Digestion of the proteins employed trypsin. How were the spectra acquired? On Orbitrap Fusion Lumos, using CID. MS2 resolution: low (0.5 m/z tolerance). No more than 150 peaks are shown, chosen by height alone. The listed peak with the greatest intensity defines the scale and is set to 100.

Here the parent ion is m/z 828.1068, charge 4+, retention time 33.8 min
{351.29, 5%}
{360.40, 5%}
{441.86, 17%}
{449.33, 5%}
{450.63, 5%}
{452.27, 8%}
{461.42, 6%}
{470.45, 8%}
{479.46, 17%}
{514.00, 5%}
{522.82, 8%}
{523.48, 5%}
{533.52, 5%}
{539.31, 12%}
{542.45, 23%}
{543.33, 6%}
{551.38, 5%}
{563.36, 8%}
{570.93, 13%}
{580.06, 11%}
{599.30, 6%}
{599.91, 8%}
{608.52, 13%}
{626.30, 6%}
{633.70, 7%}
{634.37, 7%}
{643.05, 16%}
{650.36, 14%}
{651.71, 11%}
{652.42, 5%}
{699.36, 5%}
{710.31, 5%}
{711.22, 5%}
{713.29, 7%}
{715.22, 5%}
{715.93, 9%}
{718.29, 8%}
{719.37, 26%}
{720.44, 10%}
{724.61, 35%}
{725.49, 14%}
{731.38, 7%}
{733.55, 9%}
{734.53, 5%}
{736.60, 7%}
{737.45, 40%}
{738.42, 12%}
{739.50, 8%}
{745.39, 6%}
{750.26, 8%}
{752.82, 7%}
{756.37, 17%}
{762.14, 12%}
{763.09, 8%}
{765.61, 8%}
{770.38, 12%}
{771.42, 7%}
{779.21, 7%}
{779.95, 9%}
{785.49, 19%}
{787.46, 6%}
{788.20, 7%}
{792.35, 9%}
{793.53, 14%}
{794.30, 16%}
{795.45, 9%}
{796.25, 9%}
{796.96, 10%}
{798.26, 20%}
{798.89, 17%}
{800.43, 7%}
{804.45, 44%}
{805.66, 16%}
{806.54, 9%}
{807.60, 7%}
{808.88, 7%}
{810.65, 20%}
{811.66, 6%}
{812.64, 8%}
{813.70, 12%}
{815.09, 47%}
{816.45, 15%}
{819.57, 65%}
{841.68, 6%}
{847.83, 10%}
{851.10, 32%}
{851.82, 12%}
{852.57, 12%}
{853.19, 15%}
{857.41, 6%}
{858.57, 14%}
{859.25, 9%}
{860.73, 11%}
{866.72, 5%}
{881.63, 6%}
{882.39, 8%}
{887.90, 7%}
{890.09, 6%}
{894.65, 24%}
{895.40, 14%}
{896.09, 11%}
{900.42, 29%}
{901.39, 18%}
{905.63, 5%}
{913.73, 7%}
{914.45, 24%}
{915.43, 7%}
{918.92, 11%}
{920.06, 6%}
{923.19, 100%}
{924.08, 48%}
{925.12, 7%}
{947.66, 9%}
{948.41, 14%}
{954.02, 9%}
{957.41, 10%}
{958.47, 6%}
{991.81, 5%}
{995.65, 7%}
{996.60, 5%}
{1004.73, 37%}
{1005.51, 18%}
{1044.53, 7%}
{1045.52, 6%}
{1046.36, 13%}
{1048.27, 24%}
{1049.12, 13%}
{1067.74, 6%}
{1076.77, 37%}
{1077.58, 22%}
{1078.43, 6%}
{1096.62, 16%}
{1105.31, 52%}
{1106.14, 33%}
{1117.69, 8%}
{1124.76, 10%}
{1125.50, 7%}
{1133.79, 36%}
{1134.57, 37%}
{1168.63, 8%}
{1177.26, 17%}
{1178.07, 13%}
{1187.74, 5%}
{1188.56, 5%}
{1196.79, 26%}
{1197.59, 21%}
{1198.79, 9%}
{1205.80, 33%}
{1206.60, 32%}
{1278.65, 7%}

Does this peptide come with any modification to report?
Yes. The peptide carries the following: a TMTpro tag on the N-terminus.

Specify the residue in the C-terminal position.
R, that is, arginine.

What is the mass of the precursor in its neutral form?
3308.398 Da, calculated as (m/z − 1.00728) × 4.

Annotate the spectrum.
452.27 (y4), 539.31 (y5), 626.30 (y6), 713.29 (y7), 770.38 (y8), 857.41 (y9), 914.45 (y10), 851.10 (y20^2), 894.65 (y21^2), 923.19 (y22^2), 1004.73 (y23^2), 1048.27 (y24^2), 1076.77 (y25^2), 1105.31 (y26^2), 1133.79 (y27^2), 1177.26 (y28^2), 1205.80 (y29^2), 804.45 (y29^3), 449.33 (b2), 563.36 (b4), 650.36 (b5), 737.45 (b6), 900.42 (b7), 957.41 (b8), 1044.53 (b9), 719.37 (b6-H2O), 720.44 (b6-H2O 13C), 738.42 (b6 13C), 771.42 (y8 13C), 901.39 (b7 13C), 915.43 (y10 13C), 958.47 (b8 13C)

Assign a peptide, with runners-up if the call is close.
[TMTpro]-GSGGSSYGSGGGSYGSGGGGGGHGSYGSGSSSGGYR (confidence 99%)

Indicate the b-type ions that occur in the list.
b2, b4, b5, b6, b7, b8 and b9.

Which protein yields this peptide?
Keratin, type II cytoskeletal 1 (KRT1, P04264), residues 553 to 588.

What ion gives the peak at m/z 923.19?
m/z 923.19, ion y22^2, the last 22 residues (GSGGGGGGHGSYGSGSSSGGYR), charge 2+.